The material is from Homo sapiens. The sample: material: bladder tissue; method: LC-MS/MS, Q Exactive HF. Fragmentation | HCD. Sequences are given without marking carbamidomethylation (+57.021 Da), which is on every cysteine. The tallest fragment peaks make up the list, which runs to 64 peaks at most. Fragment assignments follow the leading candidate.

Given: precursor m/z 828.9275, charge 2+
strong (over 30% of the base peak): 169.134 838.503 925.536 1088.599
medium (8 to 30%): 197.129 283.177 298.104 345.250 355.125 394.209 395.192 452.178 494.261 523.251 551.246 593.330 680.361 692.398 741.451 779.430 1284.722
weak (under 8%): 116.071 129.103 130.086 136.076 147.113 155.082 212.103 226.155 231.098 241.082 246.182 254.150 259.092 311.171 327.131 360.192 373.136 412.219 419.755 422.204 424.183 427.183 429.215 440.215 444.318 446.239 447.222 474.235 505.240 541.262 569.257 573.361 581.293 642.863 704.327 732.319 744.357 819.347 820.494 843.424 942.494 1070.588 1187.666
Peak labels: y1-H2O at 129.103, y1-NH3 at 130.086, Y immonium at 136.076, y1 at 147.113, int. GP at 155.082, int. PV-CO at 169.134, int. PV at 197.129, int. GGP at 212.103, a2 at 231.098, b2-H2O at 241.082, y2 at 246.182, int. GPV at 254.150, b2 at 259.092, b3-H2O at 298.104, int. GGPV at 311.171, y3 at 345.250, b4-H2O at 355.125, int. PVY at 360.192, b4 at 373.136, int. PPAE at 395.192, y8(2+) at 419.755, y4 at 444.318, int. PVYS at 447.222, b5-H2O at 452.178, int. PPAEV at 494.261, a6 at 541.262, b6-H2O at 551.246, b6 at 569.257, y5 at 573.361, int. PPAEVV at 593.330, y12(2+) at 642.863, a7 at 704.327, b7 at 732.319, y7 at 741.451, b8 at 819.347, y8-H2O at 820.494, y8 at 838.503, y9 at 925.536, y10-H2O at 1070.588, y10 at 1088.599, y11 at 1187.666, y12 at 1284.722
Proposed sequence: EEGGPVYSPPAEVVVK
Certainty: 0.99
Modified residues: none | Elemental formula: C75H117N17O25 | Precursor error: -0.1 ppm | Explained intensity: 79% | Bond coverage: 12 of 15 | Protein match: Mitochondrial proton/calcium exchanger protein (LETM1, O95202) | Residues: 135-150 | Species: Homo sapiens | Precursor neutral mass: 1655.840 Da | Stretches of unproven order: P10-A11